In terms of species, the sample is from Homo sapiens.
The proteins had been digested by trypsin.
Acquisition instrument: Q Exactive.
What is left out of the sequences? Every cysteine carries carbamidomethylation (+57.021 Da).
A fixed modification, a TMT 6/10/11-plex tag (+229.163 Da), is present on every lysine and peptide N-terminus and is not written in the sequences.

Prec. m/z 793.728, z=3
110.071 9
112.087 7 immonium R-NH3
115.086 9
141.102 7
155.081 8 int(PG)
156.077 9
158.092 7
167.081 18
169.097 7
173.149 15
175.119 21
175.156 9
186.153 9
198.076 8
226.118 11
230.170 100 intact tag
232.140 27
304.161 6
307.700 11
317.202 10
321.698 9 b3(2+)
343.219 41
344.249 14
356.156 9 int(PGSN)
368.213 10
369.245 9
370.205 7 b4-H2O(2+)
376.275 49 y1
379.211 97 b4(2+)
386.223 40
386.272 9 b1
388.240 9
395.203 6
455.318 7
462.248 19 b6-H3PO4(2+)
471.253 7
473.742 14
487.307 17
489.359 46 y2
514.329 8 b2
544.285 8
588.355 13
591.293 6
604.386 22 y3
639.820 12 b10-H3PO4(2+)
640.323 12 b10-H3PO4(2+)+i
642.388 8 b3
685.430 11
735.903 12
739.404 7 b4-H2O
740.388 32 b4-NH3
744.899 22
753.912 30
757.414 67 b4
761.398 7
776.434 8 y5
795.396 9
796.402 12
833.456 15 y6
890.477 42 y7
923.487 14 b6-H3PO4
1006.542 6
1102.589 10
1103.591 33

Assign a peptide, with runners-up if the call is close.
* RQQDPS[Phospho]PGSNLGGGDDLK, 0.90
* RQQDPSPGS[Phospho]NLGGGDDLK, 0.05
These differ only in where the modification sits.

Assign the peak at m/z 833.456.
m/z 833.456: y6, the last 6 residues (GGDDLK), charge 1+.

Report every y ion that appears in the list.
y1, y2, y3, y5, y6 and y7.

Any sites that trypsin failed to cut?
Number missed: 1, directly after R1.

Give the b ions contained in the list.
b1, b2, b3 and b4.